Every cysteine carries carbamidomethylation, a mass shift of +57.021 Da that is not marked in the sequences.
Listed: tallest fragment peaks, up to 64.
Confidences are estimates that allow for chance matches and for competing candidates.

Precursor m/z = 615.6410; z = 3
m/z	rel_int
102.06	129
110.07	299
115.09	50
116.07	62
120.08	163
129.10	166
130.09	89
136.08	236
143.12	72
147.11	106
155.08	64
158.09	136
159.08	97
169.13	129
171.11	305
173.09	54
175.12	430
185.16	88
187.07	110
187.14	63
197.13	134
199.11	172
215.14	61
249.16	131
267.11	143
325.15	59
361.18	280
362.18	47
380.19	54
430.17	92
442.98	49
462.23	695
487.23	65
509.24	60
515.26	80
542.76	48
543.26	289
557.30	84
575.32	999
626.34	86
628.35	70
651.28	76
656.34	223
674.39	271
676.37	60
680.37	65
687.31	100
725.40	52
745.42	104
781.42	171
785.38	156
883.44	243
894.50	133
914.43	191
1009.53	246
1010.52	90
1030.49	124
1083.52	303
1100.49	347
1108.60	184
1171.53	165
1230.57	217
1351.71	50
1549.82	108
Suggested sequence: LYEHIEEADAVLTGER
Match confidence: firm, 99%
Chemical formula: C80H125N21O29
Monoisotopic mass: 1843.8952 Da
Share of listed intensity explained: 63%
From protein: DNA repair protein RecN (recN, A0A0B7GVC1)
Residues: 225-240
Neutral mass: 1843.901 Da
Order not fixed by the main ion series: L1-H4, A8-D9, G14-E15
Marked peaks:
ion	m/z
imm E	102.06
imm H	110.07
imm Y	136.08
internal-AV-CO	143.12
y1-NH3	158.09
internal-TG	159.08
internal-AV	171.11
y1	175.12
internal-AD	187.07
internal-LT-CO	187.14
internal-LT	215.14
a2	249.16
internal-EH	267.11
y3	361.18
internal-EHI-H2O	362.18
internal-EHI	380.19
internal-YEH	430.17
y4	462.23
internal-EHIE	509.24
a4	515.26
b4	543.26
y5-H2O	557.30
y5	575.32
a5	628.35
b5	656.34
y6	674.39
y7	745.42
b6	785.38
b7	914.43
b9	1100.49
b10	1171.53
Probable second peptide in the scan: VPTPTGSVVDLTFRTEK, 3+, precursor 616.34. Ions: y1 147.11, b2 197.13, y5 680.37, y6 781.42, y7 894.50, y8 1009.53, y9 1108.60, y14 1549.82

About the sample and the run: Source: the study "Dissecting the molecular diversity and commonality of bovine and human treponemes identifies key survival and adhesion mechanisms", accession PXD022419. Sample details: material: cell pellet. Peptides were generated by digestion with trypsin. Instrument = Q Exactive.